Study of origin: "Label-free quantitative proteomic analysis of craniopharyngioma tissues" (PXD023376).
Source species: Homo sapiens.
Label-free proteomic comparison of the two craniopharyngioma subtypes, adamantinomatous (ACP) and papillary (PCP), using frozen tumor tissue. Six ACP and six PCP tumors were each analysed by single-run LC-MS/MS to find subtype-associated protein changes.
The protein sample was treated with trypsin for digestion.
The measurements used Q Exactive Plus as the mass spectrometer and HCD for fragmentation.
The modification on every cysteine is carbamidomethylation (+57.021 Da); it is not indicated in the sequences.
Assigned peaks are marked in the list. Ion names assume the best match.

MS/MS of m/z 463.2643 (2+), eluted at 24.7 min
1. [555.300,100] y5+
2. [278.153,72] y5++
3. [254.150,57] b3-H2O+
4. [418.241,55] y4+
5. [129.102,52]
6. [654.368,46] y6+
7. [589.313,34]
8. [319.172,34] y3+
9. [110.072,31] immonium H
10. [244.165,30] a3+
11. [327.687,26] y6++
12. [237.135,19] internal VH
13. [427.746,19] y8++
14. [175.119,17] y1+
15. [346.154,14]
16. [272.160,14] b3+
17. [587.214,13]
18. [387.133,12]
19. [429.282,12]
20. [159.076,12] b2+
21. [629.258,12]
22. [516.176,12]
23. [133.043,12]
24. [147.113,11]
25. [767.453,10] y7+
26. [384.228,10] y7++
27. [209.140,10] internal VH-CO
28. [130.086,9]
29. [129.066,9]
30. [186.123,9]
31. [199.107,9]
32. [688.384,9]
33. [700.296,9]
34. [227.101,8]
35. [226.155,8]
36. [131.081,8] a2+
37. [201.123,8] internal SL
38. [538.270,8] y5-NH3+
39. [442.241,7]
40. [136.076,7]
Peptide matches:
- ASLVHVGSR | 99%
Modifications: none
Formula: C39H68N14O12
Theoretical neutral mass: 924.5141 Da
Backbone bonds with an ion: 7 of 8
Source protein: von Willebrand factor A domain-containing protein 1 (VWA1, Q6PCB0)
Position in protein: 73-81
Taxon: Homo sapiens